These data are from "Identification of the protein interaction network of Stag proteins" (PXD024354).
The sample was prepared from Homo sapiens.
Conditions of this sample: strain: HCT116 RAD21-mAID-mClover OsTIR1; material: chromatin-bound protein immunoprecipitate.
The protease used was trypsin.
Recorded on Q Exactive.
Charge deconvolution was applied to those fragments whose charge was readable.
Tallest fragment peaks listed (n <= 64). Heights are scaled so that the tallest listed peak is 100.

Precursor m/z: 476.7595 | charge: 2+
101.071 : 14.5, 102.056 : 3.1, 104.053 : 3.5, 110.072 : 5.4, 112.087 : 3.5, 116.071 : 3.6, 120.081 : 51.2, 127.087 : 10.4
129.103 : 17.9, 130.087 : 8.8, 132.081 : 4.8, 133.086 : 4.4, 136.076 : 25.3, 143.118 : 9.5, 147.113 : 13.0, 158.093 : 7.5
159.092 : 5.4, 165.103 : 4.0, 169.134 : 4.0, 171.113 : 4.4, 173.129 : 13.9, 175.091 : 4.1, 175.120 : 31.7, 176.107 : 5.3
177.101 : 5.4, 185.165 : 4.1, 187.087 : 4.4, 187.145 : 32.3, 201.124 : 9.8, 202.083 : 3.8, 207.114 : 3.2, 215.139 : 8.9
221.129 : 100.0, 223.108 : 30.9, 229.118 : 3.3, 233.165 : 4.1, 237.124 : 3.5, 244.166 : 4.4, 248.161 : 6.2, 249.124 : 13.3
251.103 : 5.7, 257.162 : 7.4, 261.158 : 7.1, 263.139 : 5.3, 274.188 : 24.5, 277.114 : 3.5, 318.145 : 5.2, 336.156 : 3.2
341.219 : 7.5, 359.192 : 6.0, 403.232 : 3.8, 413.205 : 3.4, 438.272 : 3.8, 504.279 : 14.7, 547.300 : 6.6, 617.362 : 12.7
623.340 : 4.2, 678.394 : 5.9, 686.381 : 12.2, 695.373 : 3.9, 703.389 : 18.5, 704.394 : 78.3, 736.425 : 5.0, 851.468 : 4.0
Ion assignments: 102.06 [imm E], 112.09 [imm R-NH3], 120.08 [imm F], 158.09 [y(1)-NH3+], 173.13 [internal SL-CO], 175.12 [y(1)+], 187.15 [internal LT-CO], 201.12 [internal SL], 215.14 [internal LT], 221.13 [a(2)+], 229.12 [internal EV], 249.12 [b(2)+], 257.16 [y(2)-NH3+], 274.19 [y(2)+], 318.15 [b(3)-H2O+], 336.16 [b(3)+], 403.23 [y(3)+], 504.28 [y(4)+], 617.36 [y(5)+], 686.38 [y(6)-H2O+], 704.39 [y(6)+], 851.47 [y(7)+]
ID: TFSLTEVR (prob. 99%)
Modified residues: none
Molecular formula: C42H69N11O14
Error: +2.0 ppm
Intensity explained: 59%
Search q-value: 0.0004
Protein: Chromosome-associated kinesin KIF4A (KIF4A, O95239)
Protein positions: 799-806
Neutral mass: 951.504 Da
Stretches of unproven order: none